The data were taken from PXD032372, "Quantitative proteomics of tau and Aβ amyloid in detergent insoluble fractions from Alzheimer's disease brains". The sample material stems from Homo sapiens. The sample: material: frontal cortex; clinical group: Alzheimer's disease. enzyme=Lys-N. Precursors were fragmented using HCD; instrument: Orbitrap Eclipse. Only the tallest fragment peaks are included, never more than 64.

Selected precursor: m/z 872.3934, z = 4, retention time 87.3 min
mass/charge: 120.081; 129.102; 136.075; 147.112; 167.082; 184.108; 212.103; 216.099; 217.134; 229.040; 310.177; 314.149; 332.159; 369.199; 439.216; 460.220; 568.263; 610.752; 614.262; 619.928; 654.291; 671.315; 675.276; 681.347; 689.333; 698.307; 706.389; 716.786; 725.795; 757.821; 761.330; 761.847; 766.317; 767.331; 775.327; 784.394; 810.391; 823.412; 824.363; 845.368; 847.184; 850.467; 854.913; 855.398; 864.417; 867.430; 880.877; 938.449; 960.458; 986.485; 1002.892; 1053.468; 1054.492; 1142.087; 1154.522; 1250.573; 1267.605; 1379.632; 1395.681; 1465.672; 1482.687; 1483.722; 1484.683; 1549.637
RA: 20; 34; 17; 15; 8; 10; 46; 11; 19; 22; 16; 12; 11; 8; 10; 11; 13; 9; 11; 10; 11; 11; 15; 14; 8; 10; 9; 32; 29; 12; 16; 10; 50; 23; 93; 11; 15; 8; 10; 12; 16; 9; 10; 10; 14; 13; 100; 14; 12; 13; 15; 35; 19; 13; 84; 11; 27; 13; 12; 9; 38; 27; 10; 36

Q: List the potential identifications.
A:
1. KGDEDTKDDSEETVPNPFSQLTDQELEEYK | 0.99

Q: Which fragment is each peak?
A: 147.11 y1; 310.18 y2; 439.22 y3; 568.26 y4; 681.35 y5; 810.39 y6; 938.45 y7; 1053.47 y8; 1154.52 y9; 1267.61 y10; 1395.68 y11; 1482.69 y12; 610.75 b11++; 675.28 b12++; 725.80 b13++; 1549.64 b14; 775.33 b14++; 880.88 b16++; 619.93 b17+++; 129.10 y1-H2O; 1250.57 y10-NH3; 689.33 y11-H2O++; 1465.67 y12-NH3; 854.91 y14-H2O++; 855.40 y14-NH3++; 960.46 y16-H2O++; 716.79 b13-H2O++; 766.32 b14-H2O++; 184.11 int(PN-CO); 212.10 int(PN); 216.10 int(SQ); 314.15 int(PFS-H2O); 332.16 int(PFS); 460.22 int(PFSQ); 671.32 int(PNPFSQ); 120.08 Imm-F; 136.08 Imm-Y

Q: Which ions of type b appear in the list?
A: b11, b12, b13, b14, b16 and b17.

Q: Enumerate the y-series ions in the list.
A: y1, y2, y3, y4, y5, y6, y7, y8, y9, y10, y11 and y12.

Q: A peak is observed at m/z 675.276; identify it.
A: What appears at m/z 675.276 is b12++, namely the first 12 residues (KGDEDTKDDSEE), charge 2+.